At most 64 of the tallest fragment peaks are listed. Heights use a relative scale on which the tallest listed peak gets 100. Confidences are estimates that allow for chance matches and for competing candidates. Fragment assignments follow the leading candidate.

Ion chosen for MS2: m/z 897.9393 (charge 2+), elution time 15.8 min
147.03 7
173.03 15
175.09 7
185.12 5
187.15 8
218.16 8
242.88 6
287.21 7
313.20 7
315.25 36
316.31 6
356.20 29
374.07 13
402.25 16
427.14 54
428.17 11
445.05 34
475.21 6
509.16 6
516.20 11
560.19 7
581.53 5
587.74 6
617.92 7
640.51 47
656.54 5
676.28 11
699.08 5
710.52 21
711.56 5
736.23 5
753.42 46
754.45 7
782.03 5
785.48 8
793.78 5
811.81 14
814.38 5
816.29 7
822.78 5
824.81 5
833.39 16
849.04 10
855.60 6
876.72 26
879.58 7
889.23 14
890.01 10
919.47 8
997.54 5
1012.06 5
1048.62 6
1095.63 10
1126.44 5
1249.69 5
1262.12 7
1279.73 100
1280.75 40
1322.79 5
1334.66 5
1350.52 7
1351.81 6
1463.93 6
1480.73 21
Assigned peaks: [(147.03, "y1 +K"), (218.16, "y2 +A"), (315.25, "y3 +P"), (402.25, "y4 +S"), (560.19, "y6 +SA"), (785.48, "y8 +PQ"), (1095.63, "y11 +PGR"), (1279.73, "y13 +PS"), (640.51, "y13^2+"), (676.28, "y14^2+ +A"), (811.81, "y17^2+ +NSA"), (173.03, "b1 +[Carbamyl]-E"), (287.21, "b2 +N"), (374.07, "b3 +S"), (445.05, "b4 +A"), (516.20, "b5 +A"), (1480.73, "b15"), (356.20, "b3-18"), (427.14, "b4-18"), (889.23, "precursor-18^2+"), (1280.75, "y13 isotope")]
Top hit: [Carbamyl]-ENSAAPSPGRPQSASPAK, probability 90%
Formula: C73H119N25O28; Error: -0.9 ppm; Backbone bonds with an ion: 12 of 17; Protein's organism: Mus musculus; Observed mass: 1793.864 Da

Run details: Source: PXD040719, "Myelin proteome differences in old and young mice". This sample is of Mus musculus origin. Sample details: strain: C57BL/6J; material: sciatic nerve myelin fraction (pooled nerves); extract: myelin isolated by sucrose gradient ultracentrifugation. Protease used: trypsin. Measured on Orbitrap Fusion Lumos (HCD). Fragment m/z values are accurate only to about 0.5.